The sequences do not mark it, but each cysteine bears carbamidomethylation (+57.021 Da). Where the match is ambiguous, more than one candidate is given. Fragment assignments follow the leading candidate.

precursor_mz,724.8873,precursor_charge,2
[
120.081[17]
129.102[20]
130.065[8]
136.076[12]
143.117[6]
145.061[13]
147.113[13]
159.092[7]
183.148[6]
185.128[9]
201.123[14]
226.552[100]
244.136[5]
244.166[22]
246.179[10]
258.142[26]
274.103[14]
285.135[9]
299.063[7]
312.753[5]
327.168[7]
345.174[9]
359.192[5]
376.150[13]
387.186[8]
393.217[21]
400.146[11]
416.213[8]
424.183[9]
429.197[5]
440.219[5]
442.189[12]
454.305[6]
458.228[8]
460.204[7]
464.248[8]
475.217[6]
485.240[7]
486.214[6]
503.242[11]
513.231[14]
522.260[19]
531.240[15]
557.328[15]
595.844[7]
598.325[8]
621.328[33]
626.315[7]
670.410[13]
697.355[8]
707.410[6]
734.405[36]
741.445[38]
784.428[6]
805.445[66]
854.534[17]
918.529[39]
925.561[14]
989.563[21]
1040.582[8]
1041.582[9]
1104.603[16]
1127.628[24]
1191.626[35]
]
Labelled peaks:
147.113 y1
246.179 y2
393.217 y3
522.260 y4
621.328 y5
734.405 y6
805.445 y7
918.529 y8
989.563 y9
1104.603 y10
1191.626 y11
145.061 b2
258.142 b3
345.174 b4
460.204 b5
531.240 b6
129.102 y1-H2O
557.328 y5-CH4SO
670.410 y6-CH4SO
741.445 y7-CH4SO
854.534 y8-CH4SO
1127.628 y11-CH4SO
327.168 b4-H2O
442.189 b5-H2O
513.231 b6-H2O
626.315 b7-H2O
697.355 b8-H2O
503.242 a6
185.128 internal AL
201.123 internal IS
274.103 internal SDA
387.186 internal ISDA
Likeliest peptide: SGISDALAIVEM[Oxidation]VK
How sure: very strong, 99%
Mods: oxidation on M12; Chemical formula: C62H109N15O22S; Theoretical neutral mass: 1447.7592 Da; Mass error: +0.6 ppm; Share of listed intensity explained: 63%; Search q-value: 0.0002; Protein's organism: Fervidobacterium changbaicum; Neutral mass: 1447.760 Da; Order not shown by the fragments: S1-G2

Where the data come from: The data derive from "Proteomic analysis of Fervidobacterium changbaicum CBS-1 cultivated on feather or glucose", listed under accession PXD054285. Species sampled: Fervidobacterium changbaicum. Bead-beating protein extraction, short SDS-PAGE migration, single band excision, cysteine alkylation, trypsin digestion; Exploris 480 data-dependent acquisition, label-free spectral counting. Conditions of this sample: strain: CBS-1; genome: CP026721. Proteolysis: trypsin. The experiment used Orbitrap Exploris 480 as its mass spectrometer.